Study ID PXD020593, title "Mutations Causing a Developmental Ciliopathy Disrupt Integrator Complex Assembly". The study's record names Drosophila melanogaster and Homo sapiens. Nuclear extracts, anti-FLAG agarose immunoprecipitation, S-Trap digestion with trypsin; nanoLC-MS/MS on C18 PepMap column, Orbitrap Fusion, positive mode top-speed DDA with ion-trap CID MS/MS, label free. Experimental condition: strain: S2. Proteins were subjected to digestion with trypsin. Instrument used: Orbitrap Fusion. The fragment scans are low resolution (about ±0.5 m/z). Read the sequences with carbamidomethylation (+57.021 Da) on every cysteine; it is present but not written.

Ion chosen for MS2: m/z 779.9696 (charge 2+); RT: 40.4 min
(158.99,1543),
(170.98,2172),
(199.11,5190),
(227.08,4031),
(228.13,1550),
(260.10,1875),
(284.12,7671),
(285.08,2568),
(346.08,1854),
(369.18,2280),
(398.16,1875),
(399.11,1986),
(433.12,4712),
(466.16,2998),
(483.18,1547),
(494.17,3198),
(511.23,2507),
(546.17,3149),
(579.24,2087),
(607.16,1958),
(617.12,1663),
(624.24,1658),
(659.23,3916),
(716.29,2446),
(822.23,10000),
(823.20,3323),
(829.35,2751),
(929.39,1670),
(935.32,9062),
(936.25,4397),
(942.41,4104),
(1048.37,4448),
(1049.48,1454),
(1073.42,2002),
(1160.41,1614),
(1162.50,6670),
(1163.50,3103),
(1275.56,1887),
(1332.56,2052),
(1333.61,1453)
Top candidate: LLGLNLLYLLSGNR
Match probability: 99%
Other contenders: -
Modifications: none
Chemical formula: C72H123N19O19
Error: +0.2 ppm
Protein match: 26S proteasome non-ATPase regulatory subunit 8 (Rpn12, Q9V436)
Position in protein: 106-119
Protein's organism: Drosophila melanogaster
Residues whose order the peaks leave open: G12-R14
Labelled peaks: 199.11 is a2 | 227.08 is b2 | 284.12 is b3 | 346.08 is y3 | 369.18 is a4 | 433.12 is y4 | 483.18 is a5 | 494.17 is b5-NH3 | 511.23 is b5 | 546.17 is y5 | 607.16 is b6-NH3 | 624.24 is b6 | 659.23 is y6 | 822.23 is y7 | 823.20 is y7 isotope | 935.32 is y8 | 936.25 is y8 isotope | 1048.37 is y9 | 1049.48 is y9 isotope | 1162.50 is y10 | 1163.50 is y10 isotope | 1275.56 is y11 | 1332.56 is y12 | 1333.61 is y12 isotope